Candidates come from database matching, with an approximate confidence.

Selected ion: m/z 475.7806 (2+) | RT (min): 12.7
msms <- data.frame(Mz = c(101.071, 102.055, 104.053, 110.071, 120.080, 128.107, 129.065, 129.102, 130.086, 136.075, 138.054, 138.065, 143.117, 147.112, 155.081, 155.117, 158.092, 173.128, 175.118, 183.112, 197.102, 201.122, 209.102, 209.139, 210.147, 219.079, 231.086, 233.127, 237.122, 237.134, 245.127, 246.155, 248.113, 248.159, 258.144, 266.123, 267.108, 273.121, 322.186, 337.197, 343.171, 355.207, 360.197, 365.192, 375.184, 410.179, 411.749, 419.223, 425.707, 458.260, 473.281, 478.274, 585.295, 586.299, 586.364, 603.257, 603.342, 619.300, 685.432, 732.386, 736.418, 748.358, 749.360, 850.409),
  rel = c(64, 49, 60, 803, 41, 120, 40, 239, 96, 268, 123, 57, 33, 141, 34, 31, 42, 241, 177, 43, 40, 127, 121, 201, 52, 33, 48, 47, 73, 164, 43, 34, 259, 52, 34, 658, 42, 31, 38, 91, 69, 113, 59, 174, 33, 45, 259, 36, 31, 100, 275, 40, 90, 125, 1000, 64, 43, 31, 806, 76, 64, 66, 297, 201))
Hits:
1) GAHVIINAR | 99%
PTMs: none; Formula: C41H71N15O11; Error: +0.9 ppm; Intensity explained: 59%; From protein: Drebrin-like protein B (LOC116297894, A0A6P8I2N6); Residues: 110-118
Peak assignments: 175.118 y(1) +R, 246.155 y(2) +A, 360.197 y(3) +N, 473.281 y(4) +I, 586.364 y(5) +I, 685.432 y(6) +V, 411.749 y(7) 2+ +H, 129.065 b(2) +GA, 266.123 b(3) +H, 365.192 b(4) +V, 478.274 b(5) +I, 158.092 y(1)-NH3, 343.171 y(3)-NH3, 248.113 b(3)-H2O, 101.071 a(2), 337.197 a(4), 209.102 internal AH, 209.139 internal HV-CO, 237.134 internal HV, 110.071 immonium H

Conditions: This one is from Actinia fragacea. Sample conditions: extract: SDT buffer protein extract, trypsin digest. Protease: trypsin. The spectra were recorded on Q Exactive HF.